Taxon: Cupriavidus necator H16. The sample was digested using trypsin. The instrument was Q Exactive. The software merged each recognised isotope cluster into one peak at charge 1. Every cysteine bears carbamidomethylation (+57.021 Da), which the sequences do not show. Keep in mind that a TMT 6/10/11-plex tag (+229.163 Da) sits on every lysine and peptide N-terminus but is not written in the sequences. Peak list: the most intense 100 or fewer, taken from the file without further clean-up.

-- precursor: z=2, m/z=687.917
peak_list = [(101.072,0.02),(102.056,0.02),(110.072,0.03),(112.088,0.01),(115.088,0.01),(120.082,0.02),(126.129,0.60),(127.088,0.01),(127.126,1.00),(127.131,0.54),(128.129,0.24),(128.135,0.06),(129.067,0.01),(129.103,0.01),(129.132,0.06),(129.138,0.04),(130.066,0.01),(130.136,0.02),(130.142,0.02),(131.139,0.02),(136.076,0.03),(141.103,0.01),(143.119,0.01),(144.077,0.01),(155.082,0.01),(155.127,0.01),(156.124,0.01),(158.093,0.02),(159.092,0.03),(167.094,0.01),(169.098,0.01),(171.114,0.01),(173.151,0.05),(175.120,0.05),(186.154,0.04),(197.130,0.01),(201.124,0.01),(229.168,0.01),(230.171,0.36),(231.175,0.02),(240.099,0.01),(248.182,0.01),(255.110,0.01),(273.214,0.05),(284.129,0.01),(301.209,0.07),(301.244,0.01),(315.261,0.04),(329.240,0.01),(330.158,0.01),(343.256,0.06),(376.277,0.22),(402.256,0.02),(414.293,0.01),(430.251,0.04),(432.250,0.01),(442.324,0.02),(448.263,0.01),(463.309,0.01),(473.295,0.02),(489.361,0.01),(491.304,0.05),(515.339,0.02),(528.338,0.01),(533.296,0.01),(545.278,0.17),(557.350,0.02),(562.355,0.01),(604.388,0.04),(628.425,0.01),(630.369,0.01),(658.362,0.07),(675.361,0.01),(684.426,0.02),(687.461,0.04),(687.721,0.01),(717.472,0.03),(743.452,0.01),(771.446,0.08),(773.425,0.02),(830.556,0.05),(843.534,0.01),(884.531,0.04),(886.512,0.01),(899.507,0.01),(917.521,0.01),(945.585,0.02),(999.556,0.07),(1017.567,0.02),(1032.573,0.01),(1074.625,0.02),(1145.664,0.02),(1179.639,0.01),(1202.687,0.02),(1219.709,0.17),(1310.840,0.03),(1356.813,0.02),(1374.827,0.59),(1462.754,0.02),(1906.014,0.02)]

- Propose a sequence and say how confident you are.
  AEDLLIDK, confident

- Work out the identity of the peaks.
  127.126 tag reporter; 126.129 tag reporter; 1374.827 parent; 127.131 tag reporter; 230.171 intact tag; 128.129 tag reporter; 376.277 y_1; 545.278 b_3; 771.446 b_5; 658.362 b_4; 999.556 b_7; 301.209 b_1; 129.132 tag reporter; 128.135 tag reporter; 491.304 y_2; 830.556 y_5; 273.214 a_1; 604.388 y_3; 129.138 tag reporter; 884.531 b_6; 430.251 b_2; 717.472 y_4; 402.256 a_2; 131.139 tag reporter; 231.175 intact tag M+1; 945.585 y_6; 130.142 tag reporter; 102.056 imm E; 1074.625 y_7; 473.295 y_6^2; 130.136 tag reporter; 743.452 a_5; 630.369 a_4

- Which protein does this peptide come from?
  Catalase-peroxidase (katG, Q0K815), residues 616 to 623.

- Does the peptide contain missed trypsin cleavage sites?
  No missed cleavages.

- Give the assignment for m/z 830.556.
  m/z 830.556 is due to y_5, that is, the last 5 residues (LLIDK), charge 1+.